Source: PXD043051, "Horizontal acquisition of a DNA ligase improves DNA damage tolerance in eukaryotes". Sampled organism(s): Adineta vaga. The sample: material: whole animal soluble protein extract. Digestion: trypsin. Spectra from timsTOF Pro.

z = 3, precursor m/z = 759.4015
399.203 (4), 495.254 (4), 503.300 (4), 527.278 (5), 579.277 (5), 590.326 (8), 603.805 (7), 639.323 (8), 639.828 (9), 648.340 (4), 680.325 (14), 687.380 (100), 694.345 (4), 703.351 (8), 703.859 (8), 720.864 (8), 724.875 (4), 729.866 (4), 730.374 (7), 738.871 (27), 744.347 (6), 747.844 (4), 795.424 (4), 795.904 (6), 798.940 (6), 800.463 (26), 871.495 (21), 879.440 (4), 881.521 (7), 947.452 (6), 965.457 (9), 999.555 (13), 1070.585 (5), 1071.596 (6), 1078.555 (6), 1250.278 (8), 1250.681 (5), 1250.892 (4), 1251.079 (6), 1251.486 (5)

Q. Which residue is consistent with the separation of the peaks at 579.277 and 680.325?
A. gap=101.048; residue=threonine (T); residue mass=101.048

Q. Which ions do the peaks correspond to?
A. y5 (503.300), b5 (579.277), y6 (590.326), b11 2+ (603.805), b12 2+ (639.323), b12 2+ M+1 (639.828), b6 (680.325), y7 (687.380), b13-H2O 2+ (694.345), b13 2+ (703.351), b13 2+ M+1 (703.859), b14-H2O 2+ (729.866), b14 2+ (738.871), y16 2+ (798.940), y8 (800.463), y9 (871.495), b9-H2O (947.452), b9 (965.457), y10 (999.555), y11 (1070.585), y11 M+1 (1071.596)

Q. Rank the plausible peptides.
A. KSEFSTPTSIQAQAIPSALSGR 99%